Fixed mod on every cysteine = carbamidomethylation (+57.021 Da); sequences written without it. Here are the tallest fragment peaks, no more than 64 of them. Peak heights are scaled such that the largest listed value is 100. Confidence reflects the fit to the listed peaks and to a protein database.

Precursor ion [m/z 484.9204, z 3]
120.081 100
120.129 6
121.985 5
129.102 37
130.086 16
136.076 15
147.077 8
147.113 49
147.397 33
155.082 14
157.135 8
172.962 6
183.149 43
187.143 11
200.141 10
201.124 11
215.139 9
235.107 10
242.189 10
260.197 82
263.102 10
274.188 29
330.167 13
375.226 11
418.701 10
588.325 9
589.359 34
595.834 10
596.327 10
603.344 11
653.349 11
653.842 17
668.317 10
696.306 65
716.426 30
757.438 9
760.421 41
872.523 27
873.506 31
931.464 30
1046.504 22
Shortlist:
1. FDYRNPATIDIK | 0.99
Monoisotopic mass: 1451.7409 Da | Bond coverage: 7 of 11 | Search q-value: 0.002 | Protein match: Lipid scramblase CLPTM1L (LOC113496984, A0A7E5VVA5) | Neutral mass: 1451.739 Da | Order not shown by the fragments: Y3-N5, P6-A7, T8-I9
Matched peaks:
120.081,F immonium
129.102,y1-H2O
130.086,y1-NH3
136.076,Y immonium
147.113,y1
187.143,internal TI-CO
215.139,internal TI
235.107,a2
242.189,y2-H2O
260.197,y2
263.102,b2
330.167,internal TID
375.226,y3
589.359,y5
595.834,y10++
653.349,y11++
668.317,a5
696.306,b5
757.438,y7

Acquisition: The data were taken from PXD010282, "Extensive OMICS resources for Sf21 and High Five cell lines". Species in the dataset: Spodoptera frugiperda and Trichoplusia ni. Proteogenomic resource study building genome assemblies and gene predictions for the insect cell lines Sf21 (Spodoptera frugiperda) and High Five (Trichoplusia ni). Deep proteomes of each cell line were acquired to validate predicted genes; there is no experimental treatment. Recorded for this sample: strain: High Five; material: cells; extract: tryptic peptides, high pH reversed-phase prefractionated; method: MaxQuant Andromeda peak list, HCD FTMS. The digest was prepared with trypsin. Fragments with a clear isotope pattern were recalculated as singly charged ions.